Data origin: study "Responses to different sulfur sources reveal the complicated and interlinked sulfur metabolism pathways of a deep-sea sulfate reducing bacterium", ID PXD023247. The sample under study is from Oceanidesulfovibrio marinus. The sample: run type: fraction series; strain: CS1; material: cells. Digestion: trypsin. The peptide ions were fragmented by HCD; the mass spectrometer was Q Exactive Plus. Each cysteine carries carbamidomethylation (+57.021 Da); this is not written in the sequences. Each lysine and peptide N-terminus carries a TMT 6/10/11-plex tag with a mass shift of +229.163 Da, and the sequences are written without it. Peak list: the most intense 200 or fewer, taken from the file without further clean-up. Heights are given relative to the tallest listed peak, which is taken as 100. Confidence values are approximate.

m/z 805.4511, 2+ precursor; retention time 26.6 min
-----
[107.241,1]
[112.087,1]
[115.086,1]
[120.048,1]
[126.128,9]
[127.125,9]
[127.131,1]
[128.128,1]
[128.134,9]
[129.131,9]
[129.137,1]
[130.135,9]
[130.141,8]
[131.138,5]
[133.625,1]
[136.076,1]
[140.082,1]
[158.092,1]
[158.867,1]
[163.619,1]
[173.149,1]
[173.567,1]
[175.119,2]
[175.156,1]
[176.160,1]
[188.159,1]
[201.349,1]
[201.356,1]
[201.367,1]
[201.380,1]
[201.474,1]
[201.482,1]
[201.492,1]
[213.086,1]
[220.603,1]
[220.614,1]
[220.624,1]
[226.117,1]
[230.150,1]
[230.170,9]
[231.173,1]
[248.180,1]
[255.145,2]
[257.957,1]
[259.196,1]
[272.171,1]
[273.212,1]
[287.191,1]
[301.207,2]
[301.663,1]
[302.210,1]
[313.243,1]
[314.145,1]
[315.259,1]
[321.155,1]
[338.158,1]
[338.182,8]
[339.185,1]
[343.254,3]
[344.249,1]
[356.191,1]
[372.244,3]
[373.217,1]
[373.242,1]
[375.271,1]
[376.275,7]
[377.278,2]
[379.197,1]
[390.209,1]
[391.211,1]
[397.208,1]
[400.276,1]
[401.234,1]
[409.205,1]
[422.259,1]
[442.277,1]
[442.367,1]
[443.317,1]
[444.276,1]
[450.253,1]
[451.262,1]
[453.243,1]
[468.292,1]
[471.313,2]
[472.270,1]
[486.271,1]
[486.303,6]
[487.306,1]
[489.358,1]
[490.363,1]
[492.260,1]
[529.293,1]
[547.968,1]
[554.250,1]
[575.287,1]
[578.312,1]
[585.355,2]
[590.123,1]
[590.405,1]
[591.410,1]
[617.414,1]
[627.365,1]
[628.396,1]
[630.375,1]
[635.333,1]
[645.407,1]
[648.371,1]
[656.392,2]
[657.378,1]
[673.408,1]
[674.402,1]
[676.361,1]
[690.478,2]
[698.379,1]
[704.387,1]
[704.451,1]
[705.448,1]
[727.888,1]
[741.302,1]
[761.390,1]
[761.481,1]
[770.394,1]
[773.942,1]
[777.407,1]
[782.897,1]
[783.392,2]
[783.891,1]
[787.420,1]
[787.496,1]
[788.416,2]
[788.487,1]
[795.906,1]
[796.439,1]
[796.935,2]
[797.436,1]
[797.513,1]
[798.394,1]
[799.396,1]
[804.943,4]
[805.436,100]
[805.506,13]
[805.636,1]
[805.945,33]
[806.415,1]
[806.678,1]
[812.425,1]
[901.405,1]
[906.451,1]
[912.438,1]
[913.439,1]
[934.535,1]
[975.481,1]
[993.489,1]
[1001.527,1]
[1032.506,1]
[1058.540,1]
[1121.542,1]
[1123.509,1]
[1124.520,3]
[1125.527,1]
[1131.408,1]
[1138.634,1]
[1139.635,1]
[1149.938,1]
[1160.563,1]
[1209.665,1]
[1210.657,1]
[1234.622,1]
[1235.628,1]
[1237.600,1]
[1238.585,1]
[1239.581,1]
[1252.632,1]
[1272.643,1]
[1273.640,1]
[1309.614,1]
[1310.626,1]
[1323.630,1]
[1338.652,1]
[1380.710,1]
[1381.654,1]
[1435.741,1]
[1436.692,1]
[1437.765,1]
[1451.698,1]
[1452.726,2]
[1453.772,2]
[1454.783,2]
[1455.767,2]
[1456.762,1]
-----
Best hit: GNAGFETSQIK [0.99]
Modified residues: only the fixed ones
Calculated monoisotopic mass: 1608.8877 Da
Precursor mass error: -0.0 ppm
Intensity explained: 27%
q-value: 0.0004
Observed mass: 1608.888 Da
Residues the ladder does not order: E6-T7
Fragment ions:
* 126.128 = reporter ion
* 127.125 = reporter ion
* 127.131 = reporter ion
* 128.128 = reporter ion
* 128.134 = reporter ion
* 129.131 = reporter ion
* 129.137 = reporter ion
* 130.135 = reporter ion
* 130.141 = reporter ion
* 131.138 = reporter ion
* 230.170 = whole tag
* 231.173 = whole tag isotope
* 259.196 = a1
* 287.191 = b1
* 373.242 = a2
* 376.275 = y1
* 377.278 = y1 isotope
* 401.234 = b2
* 444.276 = a3
* 472.270 = b3
* 489.358 = y2
* 529.293 = b4
* 617.414 = y3
* 676.361 = b5
* 704.451 = y4
* 705.448 = y4 isotope
* 796.439 = precursor-H2O++
* 796.935 = precursor-NH3++
* 797.436 = precursor-NH3++ isotope
* 906.451 = b7
* 934.535 = y6
* 993.489 = b8
* 1121.542 = b9
* 1138.634 = y8
* 1139.635 = y8 isotope
* 1209.665 = y9
* 1234.622 = b10
* 1235.628 = b10 isotope